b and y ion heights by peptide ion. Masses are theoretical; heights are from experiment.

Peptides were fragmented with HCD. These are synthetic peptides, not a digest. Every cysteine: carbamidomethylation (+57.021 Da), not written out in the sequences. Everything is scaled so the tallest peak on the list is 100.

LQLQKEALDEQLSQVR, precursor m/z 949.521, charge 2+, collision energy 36
m=175.1190;h=13 "y1"
m=242.1499;h=100 "b2"
m=274.1874;h=4 "y2"
m=355.2340;h=20 "b3"
m=402.2459;h=6 "y3"
m=483.2926;h=2 "b4"
m=489.2780;h=14 "y4"
m=602.3621;h=8 "y5"
m=708.3781;h=10 "y12(2+)"
m=730.4206;h=16 "y6"
m=740.4301;h=8 "b6"
m=772.4073;h=1 "y13(2+)"
m=811.4672;h=5 "b7"
m=828.9494;h=2 "y14(2+)"
m=859.4632;h=45 "y7"
m=974.4902;h=34 "y8"
m=1087.5742;h=30 "y9"
m=1158.6113;h=52 "y10"
m=1287.6539;h=54 "y11"
m=1415.7489;h=26 "y12"
m=1543.8075;h=7 "y13"
m=1656.8915;h=8 "y14"

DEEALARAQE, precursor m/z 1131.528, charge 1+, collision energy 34
m=245.0768;h=20 "b2"
m=276.1190;h=5 "y2"
m=347.1561;h=5 "y3"
m=374.1194;h=34 "b3"
m=445.1565;h=65 "b4"
m=503.2572;h=9 "y4"
m=558.2406;h=26 "b5"
m=574.2944;h=8 "y5"
m=629.2777;h=15 "b6"
m=687.3784;h=6 "y6"
m=758.4155;h=55 "y7"
m=785.3788;h=30 "b7"
m=856.4159;h=9 "b8"
m=887.4581;h=42 "y8"
m=984.4745;h=18 "b9"
m=1016.5007;h=100 "y9"

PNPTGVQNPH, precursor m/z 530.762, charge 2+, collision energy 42
m=156.0768;h=87 "y1"
m=212.1030;h=86 "b2"
m=253.1295;h=100 "y2"
m=367.1725;h=9 "y3"
m=495.2310;h=14 "y4"
m=651.3209;h=18 "y6"
m=752.3686;h=14 "y7"
m=849.4213;h=15 "y8"

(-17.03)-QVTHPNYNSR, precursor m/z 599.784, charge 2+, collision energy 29
m=175.1190;h=2 "y1"
m=262.1510;h=2 "y2"
m=312.1554;h=2 "b3"
m=375.6801;h=3 "y6(2+)"
m=376.1939;h=3 "y3"
m=444.2096;h=21 "y7(2+)"
m=449.2143;h=50 "b4"
m=494.7334;h=7 "y8(2+)"
m=539.2573;h=4 "y4"
m=653.3002;h=6 "y5"
m=660.3100;h=2 "b6"
m=750.3529;h=100 "y6"
m=823.3734;h=1 "b7"
m=887.4119;h=2 "y7"

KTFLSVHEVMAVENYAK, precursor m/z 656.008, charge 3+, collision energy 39
m=147.1128;h=100 "y1"
m=218.1499;h=42 "y2"
m=230.1499;h=17 "b2"
m=377.2183;h=8 "b3"
m=381.2133;h=29 "y3"
m=407.2345;h=54 "b7(2+)"
m=471.7558;h=58 "b8(2+)"
m=495.2562;h=29 "y4"
m=521.2900;h=25 "b9(2+)"
m=586.8102;h=21 "b10(2+)"
m=622.3288;h=17 "b11(2+)"
m=624.2988;h=25 "y5"
m=645.8110;h=12 "y11(2+)"
m=676.4028;h=33 "b6"
m=723.3672;h=29 "y6"
m=794.4043;h=29 "y7"
m=795.4033;h=21 "y14(2+)"
m=925.4448;h=42 "y8"
m=942.5043;h=12 "b8"
m=1024.5132;h=29 "y9"
m=1153.5558;h=12 "y10"
m=1290.6147;h=17 "y11"

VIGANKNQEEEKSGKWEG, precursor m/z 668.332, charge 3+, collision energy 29
m=205.0819;h=3 "y2"
m=213.1598;h=27 "b2"
m=270.1812;h=5 "b3"
m=391.1612;h=8 "y3"
m=396.2060;h=4 "y7(2+)"
m=519.2562;h=4 "y4"
m=576.2776;h=5 "y5"
m=663.3097;h=14 "y6"
m=710.8206;h=4 "y12(2+)"
m=774.8681;h=4 "y13(2+)"
m=791.4046;h=8 "y7"
m=806.9181;h=4 "b15(2+)"
m=831.8895;h=9 "y14(2+)"
m=867.4081;h=8 "y15(2+)"
m=895.9188;h=100 "y16(2+)"
m=952.4609;h=10 "y17(2+)"
m=1049.4899;h=4 "y9"
m=1420.6339;h=5 "y12"

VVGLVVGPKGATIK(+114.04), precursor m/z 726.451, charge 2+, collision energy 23
m=199.1441;h=7 "b2"
m=256.1656;h=12 "b3"
m=261.1557;h=100 "y1"
m=369.2496;h=44 "b4"
m=374.2398;h=30 "y2"
m=468.3181;h=46 "b5"
m=475.2875;h=11 "y3"
m=567.3865;h=28 "b6"
m=624.4079;h=7 "b7"
m=627.3824;h=38 "y12(2+)"
m=828.4938;h=30 "y7"
m=885.5153;h=79 "y8"
m=977.6143;h=9 "b11"
m=984.5837;h=76 "y9"
m=1078.6619;h=21 "b12"
m=1083.6521;h=41 "y10"
m=1191.7460;h=56 "b13"
m=1253.7576;h=13 "y12"

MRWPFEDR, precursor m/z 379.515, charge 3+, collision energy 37
m=175.1190;h=87 "y1"
m=237.6177;h=7 "b3(2+)"
m=286.1441;h=2 "b4(2+)"
m=288.1489;h=100 "b2"
m=290.1459;h=57 "y2"
m=332.1585;h=2 "y5(2+)"
m=419.1885;h=62 "y3"
m=425.1981;h=1 "y6(2+)"
m=474.2282;h=41 "b3"
m=503.2487;h=3 "y7(2+)"
m=566.2569;h=37 "y4"
m=663.3097;h=11 "y5"
m=718.3494;h=1 "b5"
m=849.3890;h=1 "y6"

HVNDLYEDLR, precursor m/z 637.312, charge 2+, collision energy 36
m=175.1190;h=18 "y1"
m=237.1346;h=43 "b2"
m=288.2030;h=100 "y2"
m=351.1775;h=2 "b3"
m=403.2299;h=6 "y3"
m=466.2045;h=10 "b4"
m=532.2725;h=3 "y4"
m=579.2885;h=5 "b5"
m=695.3359;h=7 "y5"
m=742.3519;h=2 "b6"
m=808.4199;h=27 "y6"
m=871.3945;h=1 "b7"
m=923.4469;h=9 "y7"
m=986.4214;h=5 "b8"
m=1037.4899;h=63 "y8"
m=1136.5582;h=28 "y9"